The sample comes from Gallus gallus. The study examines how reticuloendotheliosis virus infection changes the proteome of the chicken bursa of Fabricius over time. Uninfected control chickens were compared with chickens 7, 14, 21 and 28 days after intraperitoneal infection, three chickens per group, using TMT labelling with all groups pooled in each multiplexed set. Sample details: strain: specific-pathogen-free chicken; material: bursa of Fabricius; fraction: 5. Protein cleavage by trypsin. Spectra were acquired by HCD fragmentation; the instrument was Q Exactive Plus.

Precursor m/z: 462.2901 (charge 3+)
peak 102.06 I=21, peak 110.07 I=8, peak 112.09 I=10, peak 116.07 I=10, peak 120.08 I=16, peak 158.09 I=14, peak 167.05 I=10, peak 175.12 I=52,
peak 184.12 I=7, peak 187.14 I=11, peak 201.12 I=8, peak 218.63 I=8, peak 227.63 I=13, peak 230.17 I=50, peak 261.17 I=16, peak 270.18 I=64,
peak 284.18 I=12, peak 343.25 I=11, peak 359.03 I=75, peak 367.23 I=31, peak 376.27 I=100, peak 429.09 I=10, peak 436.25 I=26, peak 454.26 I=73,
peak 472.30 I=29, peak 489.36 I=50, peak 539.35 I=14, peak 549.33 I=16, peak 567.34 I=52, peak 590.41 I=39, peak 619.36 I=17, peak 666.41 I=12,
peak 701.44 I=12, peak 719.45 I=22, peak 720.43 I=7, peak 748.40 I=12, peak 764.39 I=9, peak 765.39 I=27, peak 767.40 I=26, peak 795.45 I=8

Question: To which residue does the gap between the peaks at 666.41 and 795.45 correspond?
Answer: Peak-to-peak difference 129.04; matches glutamate (E), residue mass 129.04.

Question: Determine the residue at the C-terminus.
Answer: Lysine (K)

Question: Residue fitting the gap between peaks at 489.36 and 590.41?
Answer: Observed 101.05, residue mass 101.05, matched to threonine (T).

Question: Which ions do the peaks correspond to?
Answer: y1 at 376.27, y2 at 489.36, y3 at 590.41, y4 at 719.45, b1 at 367.23, b1(2+) at 184.12, b2 at 454.26, b2(2+) at 227.63, b3 at 567.34, b3(2+) at 284.18, b4 at 666.41, b5 at 795.45, y4-H2O at 701.44, b2-H2O at 436.25, b2-H2O(2+) at 218.63, b3-H2O at 549.33, a3 at 539.35, SI internal at 201.12, imm E at 102.06, imm H at 110.07, whole tag at 230.17

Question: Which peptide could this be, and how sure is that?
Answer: [+229.1629]-HSIVETLK[+229.1629] - 99%

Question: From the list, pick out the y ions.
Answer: y1, y2, y3 and y4.

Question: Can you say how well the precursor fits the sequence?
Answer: Since the calculated m/z is 462.2903, the error works out to -0.5 ppm.

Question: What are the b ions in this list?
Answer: b1, b2, b3, b4 and b5.